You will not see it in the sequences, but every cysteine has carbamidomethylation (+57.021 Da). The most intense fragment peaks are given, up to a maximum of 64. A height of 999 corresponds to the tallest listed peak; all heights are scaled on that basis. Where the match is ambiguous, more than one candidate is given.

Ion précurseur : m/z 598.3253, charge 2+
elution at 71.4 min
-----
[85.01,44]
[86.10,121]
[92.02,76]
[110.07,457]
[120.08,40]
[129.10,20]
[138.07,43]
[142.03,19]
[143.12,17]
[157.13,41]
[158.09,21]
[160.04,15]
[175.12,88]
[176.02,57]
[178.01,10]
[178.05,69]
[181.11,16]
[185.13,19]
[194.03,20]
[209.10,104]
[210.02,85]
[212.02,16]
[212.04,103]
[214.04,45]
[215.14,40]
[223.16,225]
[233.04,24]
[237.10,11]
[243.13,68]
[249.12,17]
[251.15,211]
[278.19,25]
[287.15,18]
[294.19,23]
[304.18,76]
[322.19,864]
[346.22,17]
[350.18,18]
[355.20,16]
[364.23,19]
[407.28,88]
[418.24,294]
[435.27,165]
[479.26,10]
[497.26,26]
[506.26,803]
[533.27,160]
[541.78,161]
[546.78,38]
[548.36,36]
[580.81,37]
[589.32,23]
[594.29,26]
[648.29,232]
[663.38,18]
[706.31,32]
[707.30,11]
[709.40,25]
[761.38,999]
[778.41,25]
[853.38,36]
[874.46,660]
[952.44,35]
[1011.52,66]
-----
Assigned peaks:
  761.38 y7
  322.19 b3
  506.26 y9++
  874.46 y8
  110.07 imm(H)
  418.24 y4
  648.29 y6
  223.16 int HI-CO
  251.15 int HI
  435.27 b4
  541.78 y10++
  533.27 y5
  86.10 imm(L/I)
  209.10 int AH
  175.12 y1
  407.28 a4
  304.18 b3-H2O
  1011.52 y9
  157.13 a2
  548.36 b5
  497.26 y9-H2O++
  778.41 b7
  294.19 a3
  589.32 parent-H2O++
  158.09 y1-NH3
  364.23 int HIL
  185.13 b2
  663.38 b6
  181.11 int AH-CO
  479.26 int HILD
Match: LAHILDDSGVR
Estimated confidence: near certain, 99%
Chemical formula: C51H86N16O17
Calculated mass: 1194.6357 Da
Intensity explained: 84%
Organism: Pseudomonas aeruginosa
Order not shown by the fragments: S8-V10

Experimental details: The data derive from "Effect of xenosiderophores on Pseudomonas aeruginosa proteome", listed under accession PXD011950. Organism of origin: Pseudomonas aeruginosa PAO1. Sample details: strain: PAO1; material: cell lysate; medium: iron-starvation medium. Proteins were subjected to digestion with trypsin. The measurements were made on Q Exactive.